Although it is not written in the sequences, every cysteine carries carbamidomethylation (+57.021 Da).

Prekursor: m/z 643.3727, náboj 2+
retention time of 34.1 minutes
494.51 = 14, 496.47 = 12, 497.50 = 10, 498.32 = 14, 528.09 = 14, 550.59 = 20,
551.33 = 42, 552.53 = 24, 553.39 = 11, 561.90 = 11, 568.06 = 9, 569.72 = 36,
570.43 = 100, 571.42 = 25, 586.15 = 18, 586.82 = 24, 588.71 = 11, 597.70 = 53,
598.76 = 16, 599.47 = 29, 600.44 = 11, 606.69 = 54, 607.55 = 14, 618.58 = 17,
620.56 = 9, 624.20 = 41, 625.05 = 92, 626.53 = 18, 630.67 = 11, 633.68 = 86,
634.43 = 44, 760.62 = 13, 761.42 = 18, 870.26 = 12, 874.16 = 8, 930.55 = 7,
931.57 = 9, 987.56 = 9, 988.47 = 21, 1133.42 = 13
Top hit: LALGGLTEDK[+6.0201]EK[+6.0201], high, 99%
Modified residues: a heavy SILAC label on K10 and a heavy SILAC label on K12; Elemental formula: C43[13C]12H96N14O20; Calculated monoisotopic mass: 1284.7328 Da; Mass error: -1.5 ppm; Bonds covered: 8 of 11; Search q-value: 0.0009; Protein: Golgb1 protein (Golgb1, B2RWW2); Position in protein: 1563-1574; Taxon: Mus musculus; Neutral mass: 1284.731 Da; Order not fixed by the main ion series: G5-L6, E8-D9, K10-E11
Peaks accounted for: 761.42 y6, 931.57 y8 +GL, 988.47 y9 +G, 551.33 y10²⁺ +L, 586.82 y11²⁺ +A, 626.53 b7, 870.26 b9 +ED, 1133.42 b11 +K[+6.0201]E, 987.56 b10-NH3

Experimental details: Sample origin: Mus musculus. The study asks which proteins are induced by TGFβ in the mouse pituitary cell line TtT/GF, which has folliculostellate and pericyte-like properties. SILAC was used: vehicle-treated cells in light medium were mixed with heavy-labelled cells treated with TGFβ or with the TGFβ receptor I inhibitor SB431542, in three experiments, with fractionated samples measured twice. Experimental condition: strain: TtT/GF; material: cultured cells; silac mix: vehicle (light) and TGFβ (heavy); fraction: fraction 5. Digestion of the proteins employed trypsin. Recorded on LTQ Orbitrap. Expect fragment mass errors of up to 0.5 m/z.